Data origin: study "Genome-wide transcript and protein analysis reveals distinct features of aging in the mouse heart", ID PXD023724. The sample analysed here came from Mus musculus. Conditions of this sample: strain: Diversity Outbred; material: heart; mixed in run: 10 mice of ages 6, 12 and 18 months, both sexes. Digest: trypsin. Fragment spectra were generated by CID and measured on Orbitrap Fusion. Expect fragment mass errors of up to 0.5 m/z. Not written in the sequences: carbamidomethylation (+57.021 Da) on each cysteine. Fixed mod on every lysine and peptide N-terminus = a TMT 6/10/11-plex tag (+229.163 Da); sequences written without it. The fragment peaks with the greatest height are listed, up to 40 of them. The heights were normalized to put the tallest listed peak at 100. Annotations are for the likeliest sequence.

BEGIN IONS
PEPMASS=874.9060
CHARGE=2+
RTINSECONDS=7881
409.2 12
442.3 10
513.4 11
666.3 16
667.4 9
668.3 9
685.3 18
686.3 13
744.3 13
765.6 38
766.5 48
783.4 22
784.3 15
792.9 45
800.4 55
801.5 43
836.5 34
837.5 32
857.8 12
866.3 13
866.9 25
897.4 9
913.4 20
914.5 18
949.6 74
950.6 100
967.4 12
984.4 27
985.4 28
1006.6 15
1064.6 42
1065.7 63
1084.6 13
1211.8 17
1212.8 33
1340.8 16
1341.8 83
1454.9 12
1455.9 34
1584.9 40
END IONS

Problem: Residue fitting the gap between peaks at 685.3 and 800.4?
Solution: That is a gap of 115.1, so it matches aspartate (D) (residue mass 115.0).

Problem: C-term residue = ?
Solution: The residue is methionine (M).

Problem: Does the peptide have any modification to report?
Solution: Modified: yes (oxidation on M12).

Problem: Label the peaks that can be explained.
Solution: 409.2 (y3), 685.3 (y5), 800.4 (y6), 913.4 (y7), 984.4 (y8), 666.3 (b3), 765.6 (b4), 836.5 (b5), 949.6 (b6), 1064.6 (b7), 1211.8 (b8), 1340.8 (b9), 783.4 (y6-NH3), 967.4 (y8-NH3), 866.3 (precursor-H2O++), 667.4 (b3 iso1)

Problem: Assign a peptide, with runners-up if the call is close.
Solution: LCYVALDFENEM(ox) (99%)